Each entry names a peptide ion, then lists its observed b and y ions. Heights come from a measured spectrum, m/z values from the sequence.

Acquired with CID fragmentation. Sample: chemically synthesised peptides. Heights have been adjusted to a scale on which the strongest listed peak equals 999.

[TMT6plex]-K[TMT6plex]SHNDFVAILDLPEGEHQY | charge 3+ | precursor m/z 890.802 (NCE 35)
406.263 [10] "b3++"
447.199 [40] "y3"
463.285 [30] "b4++"
520.798 [420] "b5++"
587.428 [30] "b1"
594.332 [180] "b6++"
600.780 [20] "y10++"
633.263 [50] "y5"
643.867 [350] "b7++"
657.322 [20] "y11++"
674.460 [20] "b2"
679.385 [679] "b8++"
692.841 [20] "y12++"
735.927 [500] "b9++"
742.375 [20] "y13++"
762.305 [10] "y6"
792.469 [270] "b10++"
811.519 [20] "b3"
815.909 [30] "y14++"
849.983 [999] "b11++"
859.358 [470] "y7"
873.423 [80] "y15++"
906.525 [220] "b12++"
955.051 [40] "b13++"
972.442 [170] "y8"
1019.572 [80] "b14++"
1040.589 [30] "b5"
1042.490 [10] "y18++"
1048.083 [10] "b15++"
1087.469 [110] "y9"
1112.604 [150] "b16++"
1181.134 [40] "b17++"
1187.657 [10] "b6"
1200.553 [100] "y10"
1286.726 [10] "b7"
1313.637 [40] "y11"
1357.763 [10] "b8"
1384.674 [40] "y12"
1470.847 [20] "b9"
1483.743 [10] "y13"
1630.811 [30] "y14"

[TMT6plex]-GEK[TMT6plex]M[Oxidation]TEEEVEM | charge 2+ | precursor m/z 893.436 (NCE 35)
575.813 [43] "b6++"
640.334 [130] "b7++"
704.855 [478] "b8++"
754.389 [434] "b9++"
773.492 [43] "b3"
818.911 [999] "b10++"

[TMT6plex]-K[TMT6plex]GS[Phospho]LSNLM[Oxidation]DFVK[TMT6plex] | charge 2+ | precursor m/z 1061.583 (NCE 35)
376.276 [350] "y1"
475.344 [90] "y2"
587.428 [210] "b1"
599.821 [20] "y8++"
619.849 [10] "b7++"
622.413 [999] "y3"
644.450 [60] "b2"
656.363 [10] "y9++"
737.440 [100] "y4"
739.862 [10] "y10++"
750.880 [20] "b9++"
768.373 [20] "y11++"
811.448 [10] "b3"
824.415 [60] "b10++"
873.949 [300] "b11++"
884.475 [80] "y5"
924.532 [30] "b4"
997.559 [280] "y6"
1011.564 [70] "b5"
1111.602 [70] "y7"
1125.607 [50] "b6"
1198.634 [100] "y8"
1238.691 [50] "b7"
1311.718 [160] "y9"
1385.726 [60] "b8"
1478.716 [10] "y10"
1500.753 [320] "b9"
1535.738 [30] "y11"
1647.822 [20] "b10"
1746.890 [80] "b11"